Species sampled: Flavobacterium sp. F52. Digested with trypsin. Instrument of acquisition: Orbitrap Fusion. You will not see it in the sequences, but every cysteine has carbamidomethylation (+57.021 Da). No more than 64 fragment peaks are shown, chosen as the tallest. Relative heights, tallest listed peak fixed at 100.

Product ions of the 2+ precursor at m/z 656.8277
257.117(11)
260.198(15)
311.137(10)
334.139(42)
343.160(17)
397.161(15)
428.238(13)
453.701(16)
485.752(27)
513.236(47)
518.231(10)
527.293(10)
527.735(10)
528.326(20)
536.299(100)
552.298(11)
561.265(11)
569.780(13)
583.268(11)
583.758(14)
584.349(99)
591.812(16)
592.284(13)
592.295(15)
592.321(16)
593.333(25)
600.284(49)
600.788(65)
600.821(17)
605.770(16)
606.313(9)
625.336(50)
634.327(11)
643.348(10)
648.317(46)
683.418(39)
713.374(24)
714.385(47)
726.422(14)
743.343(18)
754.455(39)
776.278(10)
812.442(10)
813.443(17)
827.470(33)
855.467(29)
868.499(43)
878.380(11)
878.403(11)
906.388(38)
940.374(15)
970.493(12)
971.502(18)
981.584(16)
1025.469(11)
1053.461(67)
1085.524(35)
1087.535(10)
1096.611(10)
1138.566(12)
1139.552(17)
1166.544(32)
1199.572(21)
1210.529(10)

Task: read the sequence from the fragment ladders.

Precursor record: m/z 656.8277 | charge 2+ | neutral mass 1311.641 Da.

The y series is read from the C-terminus and starts from water plus a proton (19.018):
y2 260.198: +241.180 = a gap, perhaps K + L/I
y? 726.422: +466.224 = an unassigned stretch
y? 855.467: +129.045 = E
y? 970.493: +115.026 = D
y? 1085.524: +115.031 = D
y? 1199.572: +114.048 = N
How far from the last y ion to MH+? 113.08 = L/I

b-ion series, N-terminus onward, starting at 1.007 (a proton):
b? 343.160: +342.153 = an unassigned stretch
b? 743.343: +400.183 = an unassigned stretch
b? 906.388: +163.045 = Y
b? 1053.461: +147.073 = F
b? 1166.544: +113.083 = L/I
The whole peptide (MH+ - H2O) lies 128.09 above the last b ion, matching K

Between the cleavages of b 743.343 and y 726.422, by the precursor mass: 156.11 = R

Peptide matched to the spectrum: LNDDERYFIK, computed mass 1311.646 Da. Caveat: nothing in these steps tells L from I.

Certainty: 99%
Peak identities: y2 at 260.198, y5 at 726.422, y6 at 855.467, y6^2 at 428.238, y7 at 970.493, y7^2 at 485.752, y8 at 1085.524, y9 at 1199.572, y9^2 at 600.284, b3 at 343.160, b6 at 743.343, b7 at 906.388, b7^2 at 453.701, b8 at 1053.461, b9 at 1166.544, b8-H2O^2 at 518.231, a7 at 878.403, a8 at 1025.469, precursor-NH3^2 at 648.317, y9^2+i at 600.788